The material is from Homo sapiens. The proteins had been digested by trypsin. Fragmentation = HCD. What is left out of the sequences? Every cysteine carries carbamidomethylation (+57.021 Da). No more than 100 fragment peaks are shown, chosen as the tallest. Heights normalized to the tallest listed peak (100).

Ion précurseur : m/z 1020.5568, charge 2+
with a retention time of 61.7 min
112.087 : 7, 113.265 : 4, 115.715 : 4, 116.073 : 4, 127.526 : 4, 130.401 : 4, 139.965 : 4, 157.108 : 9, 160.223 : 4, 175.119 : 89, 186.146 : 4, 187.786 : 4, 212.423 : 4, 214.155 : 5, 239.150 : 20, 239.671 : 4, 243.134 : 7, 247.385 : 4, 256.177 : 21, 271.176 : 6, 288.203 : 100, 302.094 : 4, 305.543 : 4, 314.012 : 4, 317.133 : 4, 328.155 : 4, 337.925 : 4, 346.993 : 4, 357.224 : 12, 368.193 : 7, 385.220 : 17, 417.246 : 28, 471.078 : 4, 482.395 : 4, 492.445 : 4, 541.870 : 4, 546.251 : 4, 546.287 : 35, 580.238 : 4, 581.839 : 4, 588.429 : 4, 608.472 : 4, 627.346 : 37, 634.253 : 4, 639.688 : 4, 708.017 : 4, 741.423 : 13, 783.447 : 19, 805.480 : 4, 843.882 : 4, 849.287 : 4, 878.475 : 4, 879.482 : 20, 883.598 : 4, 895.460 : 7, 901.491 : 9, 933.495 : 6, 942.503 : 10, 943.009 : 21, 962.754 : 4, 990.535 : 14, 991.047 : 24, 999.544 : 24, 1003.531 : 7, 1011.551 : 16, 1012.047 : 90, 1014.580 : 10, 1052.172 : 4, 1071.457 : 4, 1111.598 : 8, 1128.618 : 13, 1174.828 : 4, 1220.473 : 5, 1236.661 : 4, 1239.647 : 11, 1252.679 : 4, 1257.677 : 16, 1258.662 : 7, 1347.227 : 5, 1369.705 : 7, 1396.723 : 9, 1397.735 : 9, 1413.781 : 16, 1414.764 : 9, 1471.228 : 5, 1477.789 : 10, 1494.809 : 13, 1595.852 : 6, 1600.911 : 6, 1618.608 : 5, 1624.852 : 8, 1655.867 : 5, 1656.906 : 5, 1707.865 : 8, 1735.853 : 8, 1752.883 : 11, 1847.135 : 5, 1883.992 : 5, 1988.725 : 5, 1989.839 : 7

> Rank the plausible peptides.
VRELERENLLLEEELR (0.99)

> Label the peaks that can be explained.
175.12 y1; 288.20 y2; 417.25 y3; 546.29 y4; 901.49 y7; 1014.58 y8; 1128.62 y9; 1257.68 y10; 1413.78 y11; 1655.87 y13; 256.18 b2; 385.22 b3; 627.35 b5; 783.45 b6; 1252.68 b10; 1494.81 b12; 1752.88 b14; 933.50 b15²⁺; 157.11 y1-H2O; 271.18 y2-NH3; 1111.60 y9-NH3; 1239.65 y10-H2O; 1396.72 y11-NH3; 239.15 b2-NH3; 368.19 b3-NH3; 895.46 b7-NH3; 1477.79 b12-NH3; 1735.85 b14-NH3; 357.22 a3; 1011.55 prec-H2O²⁺; 1012.05 prec-NH3²⁺; 243.13 int(EL); 112.09 imm R-NH3; 1397.74 y11-NH3 13C